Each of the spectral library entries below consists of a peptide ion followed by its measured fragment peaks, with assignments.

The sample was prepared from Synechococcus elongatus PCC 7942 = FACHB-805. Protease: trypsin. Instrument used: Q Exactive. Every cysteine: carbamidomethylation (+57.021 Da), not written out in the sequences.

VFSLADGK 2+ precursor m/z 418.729
103.054 | 0.03
110.071 | 0.04
120.081 | 1.00 immonium F
129.102 | 0.14 y1-H2O+
130.086 | 0.04 y1-NH3+
131.082 | 0.02
132.102 | 0.06
136.076 | 0.05
141.102 | 0.03
143.118 | 0.03
147.113 | 0.07 y1+
149.023 | 0.05
157.133 | 0.02 internal LA-CO
158.092 | 0.03
159.076 | 0.04
173.092 | 0.03
173.128 | 0.12 internal SL-CO
175.119 | 0.07
177.102 | 0.02
183.149 | 0.03
185.128 | 0.03 internal LA
186.124 | 0.05 y2-H2O+
187.108 | 0.01 y2-NH3+
187.144 | 0.03
189.123 | 0.01
199.180 | 0.04
201.123 | 0.09 internal SL
204.134 | 0.27 y2+
207.113 | 0.04 internal FS-CO
219.149 | 0.26 a2+
235.107 | 0.02 internal FS
247.144 | 0.04 b2+
249.098 | 0.03
272.160 | 0.03 internal SLA
301.150 | 0.01 y3-H2O+
319.161 | 0.12 y3+
330.181 | 0.02
372.187 | 0.03 y4-H2O+
390.198 | 0.11 y4+
448.019 | 0.01
460.287 | 0.03
503.283 | 0.05 y5+
531.324 | 0.07
572.303 | 0.04 y6-H2O+
590.314 | 0.19 y6+
735.411 | 0.02
737.384 | 0.05 y7+
Conf.: 0.99